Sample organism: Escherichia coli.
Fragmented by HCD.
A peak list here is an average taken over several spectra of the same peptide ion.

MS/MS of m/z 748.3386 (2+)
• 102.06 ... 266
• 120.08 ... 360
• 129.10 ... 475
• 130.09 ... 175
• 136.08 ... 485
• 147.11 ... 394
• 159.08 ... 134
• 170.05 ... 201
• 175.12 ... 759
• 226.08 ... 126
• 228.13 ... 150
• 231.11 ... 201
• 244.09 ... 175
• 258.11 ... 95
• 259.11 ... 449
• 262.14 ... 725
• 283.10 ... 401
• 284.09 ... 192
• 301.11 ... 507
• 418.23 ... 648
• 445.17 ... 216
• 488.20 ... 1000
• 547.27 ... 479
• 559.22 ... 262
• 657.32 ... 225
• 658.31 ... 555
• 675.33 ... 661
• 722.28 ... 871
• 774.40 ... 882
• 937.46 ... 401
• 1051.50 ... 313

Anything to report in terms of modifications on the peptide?
Yes, it carries cyclisation to pyroglutamate on Q1.

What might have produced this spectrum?
Q[Gln->pyro-Glu]FGENYVQEGVDK [99%]

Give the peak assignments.
774.40 y7 | 722.28 b6 | 262.14 y2 | 675.33 y6 | 418.23 y4 | 658.31 y6-NH3 | 301.11 int. GEN | 136.08 Imm-Y | 547.27 y5 | 129.10 y1-H2O | 259.11 b2 | 283.10 int. GEN-H2O | 937.46 y8 | 147.11 y1 | 120.08 Imm-F | 1051.50 y9 | 102.06 Imm-E | 559.22 b5 | 657.32 y6-H2O | 445.17 b4 | 231.11 a2 | 130.09 y1-NH3 | 244.09 int. EN | 228.13 int. VQ | 226.08 int. EN-H2O | 258.11 int. QE

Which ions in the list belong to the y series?
y1, y2, y4, y5, y6, y7, y8 and y9.

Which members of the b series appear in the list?
b2, b4, b5 and b6.